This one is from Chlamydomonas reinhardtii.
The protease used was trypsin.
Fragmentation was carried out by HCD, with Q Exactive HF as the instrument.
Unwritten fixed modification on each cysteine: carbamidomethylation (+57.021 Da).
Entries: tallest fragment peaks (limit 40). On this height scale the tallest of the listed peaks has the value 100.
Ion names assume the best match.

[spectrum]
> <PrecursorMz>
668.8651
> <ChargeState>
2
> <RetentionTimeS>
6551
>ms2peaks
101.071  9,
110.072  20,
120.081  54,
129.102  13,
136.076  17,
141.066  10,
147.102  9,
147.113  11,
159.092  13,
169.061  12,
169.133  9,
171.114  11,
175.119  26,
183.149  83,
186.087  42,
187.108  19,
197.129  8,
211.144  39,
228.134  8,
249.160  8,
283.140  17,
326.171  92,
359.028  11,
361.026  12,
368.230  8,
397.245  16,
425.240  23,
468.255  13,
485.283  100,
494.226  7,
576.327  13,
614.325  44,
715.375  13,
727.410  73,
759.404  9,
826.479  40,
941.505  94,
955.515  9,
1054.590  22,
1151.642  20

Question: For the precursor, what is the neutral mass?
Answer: Using (m/z − 1.00728) × 2, the mass is 1335.716 Da.

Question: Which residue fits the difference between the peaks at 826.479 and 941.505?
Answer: Difference 115.026, in line with aspartate (D) (residue mass 115.027).

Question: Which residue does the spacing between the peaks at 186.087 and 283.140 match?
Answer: Gap: 97.053 | Match: proline (P) | Residue mass: 97.053

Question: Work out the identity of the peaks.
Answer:
- y1, 175.119
- y5, 485.283
- y6, 614.325
- y7, 727.410
- y8, 826.479
- y9, 941.505
- y10, 1054.590
- y11, 1151.642
- y11++, 576.327
- b2, 186.087
- b3, 283.140
- y5-NH3, 468.255
- b2-NH3, 169.061
- b5-NH3, 494.226
- internal-PL-CO, 183.149
- internal-PL, 211.144
- internal-PLD, 326.171
- internal-PLDV, 425.240

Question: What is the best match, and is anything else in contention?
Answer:
#1 ANPLDVLEPGGVR, secure

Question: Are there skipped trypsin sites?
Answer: Missed sites: 0.

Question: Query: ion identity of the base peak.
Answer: m/z 485.283, ion y5, the last 5 residues (PGGVR), charge 1+.